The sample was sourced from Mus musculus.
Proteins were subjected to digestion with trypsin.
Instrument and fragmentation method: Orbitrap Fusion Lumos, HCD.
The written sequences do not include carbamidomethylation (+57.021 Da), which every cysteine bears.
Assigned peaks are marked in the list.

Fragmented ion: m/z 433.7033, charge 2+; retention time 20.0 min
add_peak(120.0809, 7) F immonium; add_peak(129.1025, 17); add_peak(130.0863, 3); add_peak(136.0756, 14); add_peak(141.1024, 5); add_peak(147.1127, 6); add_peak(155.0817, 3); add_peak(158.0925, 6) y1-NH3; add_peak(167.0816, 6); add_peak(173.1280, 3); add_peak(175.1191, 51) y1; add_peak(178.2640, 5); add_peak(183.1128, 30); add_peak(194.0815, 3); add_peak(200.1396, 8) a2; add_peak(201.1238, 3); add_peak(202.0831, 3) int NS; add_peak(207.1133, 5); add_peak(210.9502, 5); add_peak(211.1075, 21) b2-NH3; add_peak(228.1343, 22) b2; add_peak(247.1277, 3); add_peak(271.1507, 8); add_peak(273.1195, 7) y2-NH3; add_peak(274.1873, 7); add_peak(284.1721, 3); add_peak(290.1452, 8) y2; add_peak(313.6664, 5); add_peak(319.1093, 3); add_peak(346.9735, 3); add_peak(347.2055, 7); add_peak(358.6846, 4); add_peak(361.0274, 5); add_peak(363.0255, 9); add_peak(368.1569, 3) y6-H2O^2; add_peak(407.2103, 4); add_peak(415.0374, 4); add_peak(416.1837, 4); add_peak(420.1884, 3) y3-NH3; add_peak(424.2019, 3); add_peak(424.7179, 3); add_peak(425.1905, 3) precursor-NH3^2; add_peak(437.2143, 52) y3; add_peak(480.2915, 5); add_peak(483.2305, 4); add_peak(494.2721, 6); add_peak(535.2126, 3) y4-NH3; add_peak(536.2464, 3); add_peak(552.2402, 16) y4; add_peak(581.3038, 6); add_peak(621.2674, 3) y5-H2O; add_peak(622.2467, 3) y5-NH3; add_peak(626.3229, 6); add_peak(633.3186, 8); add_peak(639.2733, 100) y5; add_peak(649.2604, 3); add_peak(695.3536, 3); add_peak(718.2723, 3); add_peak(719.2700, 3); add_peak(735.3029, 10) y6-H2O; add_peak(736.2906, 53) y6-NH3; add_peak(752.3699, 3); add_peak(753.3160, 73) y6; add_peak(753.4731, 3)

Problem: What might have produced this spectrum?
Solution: LNSDFDR
Assignment confidence: 99%

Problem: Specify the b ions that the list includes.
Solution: b2.

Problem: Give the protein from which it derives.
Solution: NADP-dependent malic enzyme (Me1, P06801), residues 65 to 71.